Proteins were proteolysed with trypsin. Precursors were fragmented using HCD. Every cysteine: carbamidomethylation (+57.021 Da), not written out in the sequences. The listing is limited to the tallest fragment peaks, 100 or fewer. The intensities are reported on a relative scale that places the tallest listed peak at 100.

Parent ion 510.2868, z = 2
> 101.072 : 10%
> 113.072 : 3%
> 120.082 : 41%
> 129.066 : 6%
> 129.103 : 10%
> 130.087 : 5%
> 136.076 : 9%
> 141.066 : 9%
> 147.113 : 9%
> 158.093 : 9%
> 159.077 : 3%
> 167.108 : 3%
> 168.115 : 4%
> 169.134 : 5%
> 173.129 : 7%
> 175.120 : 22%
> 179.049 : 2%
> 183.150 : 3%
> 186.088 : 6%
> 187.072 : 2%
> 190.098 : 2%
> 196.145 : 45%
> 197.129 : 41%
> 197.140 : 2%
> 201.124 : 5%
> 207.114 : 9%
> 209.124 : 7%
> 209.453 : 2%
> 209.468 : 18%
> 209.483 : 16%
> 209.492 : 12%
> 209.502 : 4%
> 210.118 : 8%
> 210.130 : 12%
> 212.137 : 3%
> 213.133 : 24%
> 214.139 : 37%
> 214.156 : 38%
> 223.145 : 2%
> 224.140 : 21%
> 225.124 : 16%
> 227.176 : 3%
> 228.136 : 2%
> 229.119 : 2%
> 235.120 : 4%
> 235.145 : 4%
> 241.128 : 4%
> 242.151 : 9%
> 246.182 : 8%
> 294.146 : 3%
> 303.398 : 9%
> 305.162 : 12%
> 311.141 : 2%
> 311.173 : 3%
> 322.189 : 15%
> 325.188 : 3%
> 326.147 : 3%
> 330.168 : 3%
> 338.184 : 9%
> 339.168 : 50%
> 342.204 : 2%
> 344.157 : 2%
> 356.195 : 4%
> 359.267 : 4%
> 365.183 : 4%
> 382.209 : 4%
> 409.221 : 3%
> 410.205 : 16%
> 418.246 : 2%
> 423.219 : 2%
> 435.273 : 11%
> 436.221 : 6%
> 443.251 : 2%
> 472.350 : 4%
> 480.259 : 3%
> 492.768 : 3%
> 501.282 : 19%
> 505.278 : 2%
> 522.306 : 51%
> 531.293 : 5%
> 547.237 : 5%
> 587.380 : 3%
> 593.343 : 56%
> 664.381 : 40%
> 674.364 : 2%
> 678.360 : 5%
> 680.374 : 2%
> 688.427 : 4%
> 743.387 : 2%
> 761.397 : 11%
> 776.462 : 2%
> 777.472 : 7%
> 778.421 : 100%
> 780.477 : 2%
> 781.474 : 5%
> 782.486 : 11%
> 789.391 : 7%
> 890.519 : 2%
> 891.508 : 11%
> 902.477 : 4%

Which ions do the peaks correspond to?
101.072 a1
120.082 Imm-F
141.066 internal-AS-H2O
158.093 y1-NH3
159.077 internal-AS
173.129 internal-SI-CO
175.120 y1
186.088 internal-NA
201.124 internal-SI
214.156 a2
224.140 b2-H2O
225.124 b2-NH3
228.136 internal-LN
242.151 b2
305.162 y2-NH3
322.189 y2
338.184 b3-H2O
339.168 b3-NH3
344.157 internal-NAAS
356.195 b3
409.221 b4-H2O
410.205 b4-NH3
418.246 y3-NH3
435.273 y3
480.259 b5-H2O
501.282 precursor-H2O^2
505.278 y4-NH3
522.306 y4
593.343 y5
664.381 y6
680.374 b7-H2O
761.397 y7-NH3
778.421 y7
891.508 y8

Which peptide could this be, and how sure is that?
- QLNAASIFR (99%)

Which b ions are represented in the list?
b2 and b3.